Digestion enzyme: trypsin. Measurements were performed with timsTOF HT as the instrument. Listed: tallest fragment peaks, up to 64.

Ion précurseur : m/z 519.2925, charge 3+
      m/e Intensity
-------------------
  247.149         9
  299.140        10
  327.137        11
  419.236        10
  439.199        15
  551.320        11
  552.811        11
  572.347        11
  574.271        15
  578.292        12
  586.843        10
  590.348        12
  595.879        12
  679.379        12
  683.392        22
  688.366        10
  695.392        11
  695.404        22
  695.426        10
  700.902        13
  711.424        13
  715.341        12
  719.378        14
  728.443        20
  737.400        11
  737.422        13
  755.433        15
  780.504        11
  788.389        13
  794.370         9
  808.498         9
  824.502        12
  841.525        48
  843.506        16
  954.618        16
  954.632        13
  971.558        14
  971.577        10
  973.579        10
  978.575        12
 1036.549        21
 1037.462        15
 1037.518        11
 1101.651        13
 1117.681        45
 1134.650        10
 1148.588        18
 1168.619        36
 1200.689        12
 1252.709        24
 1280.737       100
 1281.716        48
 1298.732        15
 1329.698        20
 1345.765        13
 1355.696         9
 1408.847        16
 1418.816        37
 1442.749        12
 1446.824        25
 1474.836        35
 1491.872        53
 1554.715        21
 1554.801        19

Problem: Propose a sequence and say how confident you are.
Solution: M[Oxidation]KYYLIRPSLQK 0.99

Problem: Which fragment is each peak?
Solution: b3 = 439.199 | y5 = 572.347 | y6-NH3 = 711.424 | b5 = 715.341 | y6 = 728.443 | y7-NH3 = 824.502 | y7 = 841.525 | y8 = 954.618 | y9 = 1117.681 | b9 = 1168.619 | y10 = 1280.737 | b10 = 1281.716 | b11-CH4SO = 1345.765 | y11 = 1408.847

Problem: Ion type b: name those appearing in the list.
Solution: b3, b5, b9 and b10.

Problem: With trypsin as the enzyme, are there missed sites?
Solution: Missed cleavages: 1; C-terminal to K2.

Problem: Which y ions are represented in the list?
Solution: y5, y6, y7, y8, y9, y10 and y11.

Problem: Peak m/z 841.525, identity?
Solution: m/z 841.525 represents y7, namely the last 7 residues (IRPSLQK), charge 1+.